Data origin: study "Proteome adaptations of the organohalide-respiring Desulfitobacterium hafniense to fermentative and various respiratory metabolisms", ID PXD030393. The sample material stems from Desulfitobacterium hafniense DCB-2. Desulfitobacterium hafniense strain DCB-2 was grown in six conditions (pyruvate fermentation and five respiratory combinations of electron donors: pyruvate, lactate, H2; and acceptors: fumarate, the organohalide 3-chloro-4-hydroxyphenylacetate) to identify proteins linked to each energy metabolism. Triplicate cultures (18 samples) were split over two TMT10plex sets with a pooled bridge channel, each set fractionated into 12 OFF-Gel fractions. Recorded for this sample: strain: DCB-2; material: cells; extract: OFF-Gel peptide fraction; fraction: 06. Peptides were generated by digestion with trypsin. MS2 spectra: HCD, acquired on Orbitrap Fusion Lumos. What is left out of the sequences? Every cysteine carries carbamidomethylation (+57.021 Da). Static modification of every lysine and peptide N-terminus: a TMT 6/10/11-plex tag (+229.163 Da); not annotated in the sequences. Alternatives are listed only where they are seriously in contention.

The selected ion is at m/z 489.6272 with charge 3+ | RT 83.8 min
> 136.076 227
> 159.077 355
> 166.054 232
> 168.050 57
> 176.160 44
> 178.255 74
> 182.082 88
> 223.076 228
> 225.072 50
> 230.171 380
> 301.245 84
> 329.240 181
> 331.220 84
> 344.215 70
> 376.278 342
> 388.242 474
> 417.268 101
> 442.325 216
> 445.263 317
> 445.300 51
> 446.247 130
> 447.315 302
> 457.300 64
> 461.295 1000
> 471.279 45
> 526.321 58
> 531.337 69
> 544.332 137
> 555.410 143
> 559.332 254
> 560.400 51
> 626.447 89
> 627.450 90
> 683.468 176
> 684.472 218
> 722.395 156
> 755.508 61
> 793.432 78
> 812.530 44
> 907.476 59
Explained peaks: 376.278 y1 +K | 447.315 y2 +A | 560.400 y3 +L | 446.247 b2 +DT | 559.332 b3 +I | 722.395 b4 +Y | 793.432 b5 +A | 907.476 b6 +N | 531.337 a3 | 136.076 immonium Y | 230.171 whole tag
Hits:
- DTIYANLAK, very strong
PTMs: only the fixed ones
Calculated mass: 1465.8546 Da
Precursor mass error: +3.5 ppm
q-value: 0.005
Neutral mass: 1465.860 Da
Stretches of unproven order: D1-T2